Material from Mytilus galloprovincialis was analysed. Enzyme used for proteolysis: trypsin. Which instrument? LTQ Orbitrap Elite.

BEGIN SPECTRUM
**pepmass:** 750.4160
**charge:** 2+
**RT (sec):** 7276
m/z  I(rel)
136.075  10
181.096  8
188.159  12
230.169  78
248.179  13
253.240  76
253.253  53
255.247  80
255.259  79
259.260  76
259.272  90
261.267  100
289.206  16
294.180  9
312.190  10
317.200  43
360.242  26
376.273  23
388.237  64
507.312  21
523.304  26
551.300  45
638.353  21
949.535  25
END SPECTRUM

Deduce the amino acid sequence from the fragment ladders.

Since the precursor at m/z 750.4160 has charge 2+, its neutral mass is 1498.817 Da.

Reading from the C-terminal end, the y series starts at water plus a proton (19.018):
y1 376.273: +357.255 = K(+229.16)
y2 507.312: +131.039 = M
y3 638.353: +131.041 = M
y? 949.535: +311.182 = a gap (residues unknown)
Delta (MH+ - last y): 550.29 = a gap (residues unknown)

b-ion series, N-terminus onward, starting at 1.007 (a proton):
b1 317.200: +316.193 = S with the terminal +229.16
b2 388.237: +71.037 = A
b3 551.300: +163.063 = Y

From these steps alone: [+229.1629]-SAY<311.182>MMK[+229.1629].

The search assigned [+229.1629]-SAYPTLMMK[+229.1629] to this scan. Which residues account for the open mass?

Gap 311.182 -> PTL (311.185)
Its calculated mass is 1498.829 Da, and the precursor gives 1498.817.

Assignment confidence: 99%
Fragment annotation: {"Imm-Y": 136.075, "cleaved tag": 230.169, "a1": 289.206, "internal PTL-H2O": 294.180, "internal PTL": 312.190, "b1": 317.200, "a2": 360.242, "y1": 376.273, "b2": 388.237, "y2": 507.312, "a3": 523.304, "b3": 551.300, "y3": 638.353, "y6": 949.535}